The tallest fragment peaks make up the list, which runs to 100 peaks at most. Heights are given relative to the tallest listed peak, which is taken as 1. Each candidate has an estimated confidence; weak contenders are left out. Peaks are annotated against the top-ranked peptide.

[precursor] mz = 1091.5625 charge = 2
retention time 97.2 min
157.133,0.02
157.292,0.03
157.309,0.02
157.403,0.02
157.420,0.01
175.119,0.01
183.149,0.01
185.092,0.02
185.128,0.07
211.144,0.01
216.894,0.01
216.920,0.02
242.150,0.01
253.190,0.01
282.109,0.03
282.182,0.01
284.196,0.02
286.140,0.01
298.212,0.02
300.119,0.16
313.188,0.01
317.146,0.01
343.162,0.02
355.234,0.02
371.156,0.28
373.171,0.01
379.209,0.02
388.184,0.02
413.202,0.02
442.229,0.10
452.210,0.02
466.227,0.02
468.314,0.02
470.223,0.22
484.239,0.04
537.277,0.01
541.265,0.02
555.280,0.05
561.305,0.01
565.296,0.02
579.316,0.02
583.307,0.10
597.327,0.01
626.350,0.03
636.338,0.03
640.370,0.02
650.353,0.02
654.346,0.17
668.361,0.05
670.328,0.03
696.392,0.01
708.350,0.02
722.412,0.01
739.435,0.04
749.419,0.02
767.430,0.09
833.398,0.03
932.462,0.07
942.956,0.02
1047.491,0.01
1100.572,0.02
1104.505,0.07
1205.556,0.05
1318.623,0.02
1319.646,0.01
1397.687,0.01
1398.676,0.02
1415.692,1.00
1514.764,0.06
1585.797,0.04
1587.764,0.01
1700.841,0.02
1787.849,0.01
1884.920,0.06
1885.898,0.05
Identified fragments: y13 (1415.692), PSDA internal (371.156), PSDAV internal (470.223), PSD internal (300.119), y5 (583.307), b8 (767.430), y10 (1104.505), b2 (185.128), y8 (932.462), y14 (1514.764), y18 (1884.920), y11 (1205.556), b7 (668.361), a8 (739.435), PLTGD internal (484.239), y15 (1585.797), y7 (833.398), PSD-H2O internal (282.109), y6 (670.328), y13++ (708.350), LPSD internal (413.202), y18++ (942.956), a7 (640.370), y13-NH3 (1398.676), y3 (379.209), b7-H2O (650.353), b8-H2O (749.419), b3 (298.212), a2 (157.133), y16 (1700.841), PS internal (185.092), y12 (1318.623), b6-H2O (579.316), y13-H2O (1397.687), LP-CO internal (183.149), b6 (597.327), y1 (175.119), y17 (1787.849), DAV internal (286.140), SDAV internal (373.171), ALP internal (282.182), y9 (1047.491), LP internal (211.144)
Interpretation: LALPSDAVPLTGDVYSGFGFR (high)
Modifications: none
Formula: C101H152N24O30
Mass error: -0.1 ppm
Explained intensity: 77%
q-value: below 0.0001
Measured neutral mass: 2181.110 Da
Order not fixed by the main ion series: L1-A2, G17-F18, G19-F20

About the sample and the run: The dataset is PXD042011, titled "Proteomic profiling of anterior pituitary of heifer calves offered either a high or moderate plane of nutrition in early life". Derived from Bos taurus. Sample conditions: material: anterior pituitary; treatment: high plane of nutrition; time: 21 weeks of age. Cleavage enzyme: trypsin. Instrument: Q Exactive HF; fragmentation: HCD.